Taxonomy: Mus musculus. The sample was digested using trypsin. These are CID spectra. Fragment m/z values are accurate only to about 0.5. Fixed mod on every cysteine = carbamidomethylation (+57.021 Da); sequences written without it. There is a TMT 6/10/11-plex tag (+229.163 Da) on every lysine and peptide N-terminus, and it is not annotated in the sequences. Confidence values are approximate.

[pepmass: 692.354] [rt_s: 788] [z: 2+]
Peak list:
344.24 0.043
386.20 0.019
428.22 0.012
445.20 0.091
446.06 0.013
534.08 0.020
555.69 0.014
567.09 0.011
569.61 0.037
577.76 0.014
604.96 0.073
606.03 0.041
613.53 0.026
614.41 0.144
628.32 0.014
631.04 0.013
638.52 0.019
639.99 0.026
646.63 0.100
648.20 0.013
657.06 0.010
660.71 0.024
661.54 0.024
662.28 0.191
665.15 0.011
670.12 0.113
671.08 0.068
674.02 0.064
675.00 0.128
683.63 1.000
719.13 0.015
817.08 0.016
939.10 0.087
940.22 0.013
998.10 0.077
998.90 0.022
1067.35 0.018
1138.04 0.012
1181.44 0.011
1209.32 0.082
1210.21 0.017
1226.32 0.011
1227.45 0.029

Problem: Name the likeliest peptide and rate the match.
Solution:
* RYTCEQAAR (90%)

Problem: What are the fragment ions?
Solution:
445.20,y4
998.10,y8
939.10,b5
569.61,b7^2+
1209.32,b8
683.63,precursor-18^2+
446.06,y4 isotope
940.22,b5 isotope
1210.21,b8 isotope

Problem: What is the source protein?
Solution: Calcium/calmodulin-dependent protein kinase type 1D (Camk1d, Q8BW96), residues 267 to 275.

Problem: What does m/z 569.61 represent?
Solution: The signal at m/z 569.61 is annotated b7^2+: the first 7 residues (RYTCEQA), charge 2+.

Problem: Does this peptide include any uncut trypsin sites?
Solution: 1, located after R1.

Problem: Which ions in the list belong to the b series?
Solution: b5, b7 and b8.